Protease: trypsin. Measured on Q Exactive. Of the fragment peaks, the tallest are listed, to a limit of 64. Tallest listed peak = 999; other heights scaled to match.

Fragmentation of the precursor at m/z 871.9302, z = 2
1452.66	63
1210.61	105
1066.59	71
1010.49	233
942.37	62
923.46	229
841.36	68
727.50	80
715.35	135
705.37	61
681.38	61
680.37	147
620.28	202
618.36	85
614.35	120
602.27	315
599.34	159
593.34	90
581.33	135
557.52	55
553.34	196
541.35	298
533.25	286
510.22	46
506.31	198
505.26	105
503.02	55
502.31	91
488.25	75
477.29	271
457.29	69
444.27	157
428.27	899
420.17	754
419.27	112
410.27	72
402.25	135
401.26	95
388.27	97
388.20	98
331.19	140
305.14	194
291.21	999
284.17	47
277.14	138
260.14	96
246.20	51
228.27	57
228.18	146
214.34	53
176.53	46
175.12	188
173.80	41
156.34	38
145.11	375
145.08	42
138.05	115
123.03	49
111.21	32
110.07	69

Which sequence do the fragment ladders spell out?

The 2+ precursor at m/z 871.9302 corresponds to a neutral mass of 1741.846 Da.

In the y series, reading runs from the C-terminus and begins at water plus a proton (19.018):
y1 291.21: +272.19 = K(+144.10)
y2 419.27: +128.06 = Q
y3 506.31: +87.04 = S
y4 593.34: +87.03 = S
y5 680.37: +87.03 = S
y(n) 923.46: +243.09 = a mass that would fit D + Q, or E + N, or G + W
y(n) 1010.49: +87.03 = S
y(n) 1210.61: +200.12 = a mass that would fit L/I + S, or T + V
Delta mass, final y ion to intact peptide (MH+): 532.24 = a stretch of undetermined residues

The b series goes from the N-terminus, and its starting value is a proton (1.007):
b1 305.14: +304.13 = C(+57.02) with the terminal +144.10
b2 420.17: +115.03 = D
b3 533.25: +113.08 = L/I
b4 620.28: +87.03 = S

Between the cleavages of b 620.28 and y 1010.49, by the precursor mass: 113.09 = L/I

Reading, N- to C-terminus: (itraq4)-C(cam)DLSLS<243.09>SSSQK(itraq4) (unresolved stretches are given as masses). Mass does not tell L from I, so L stands for either.

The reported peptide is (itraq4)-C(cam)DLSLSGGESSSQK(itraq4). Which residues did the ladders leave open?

243.09 = GGE (calculated 243.086)
The whole peptide comes to 1741.840 Da, against 1741.846 measured.

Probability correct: 99%
Fragment ions: 291.21 y1 | 419.27 y2 | 506.31 y3 | 593.34 y4 | 680.37 y5 | 923.46 y8 | 1010.49 y9 | 1210.61 y11 | 305.14 b1 | 420.17 b2 | 533.25 b3 | 620.28 b4 | 401.26 y2-H2O | 402.25 y2-NH3 | 602.27 b4-H2O | 715.35 b5-H2O | 277.14 a1 | 505.26 a3 | 145.11 whole tag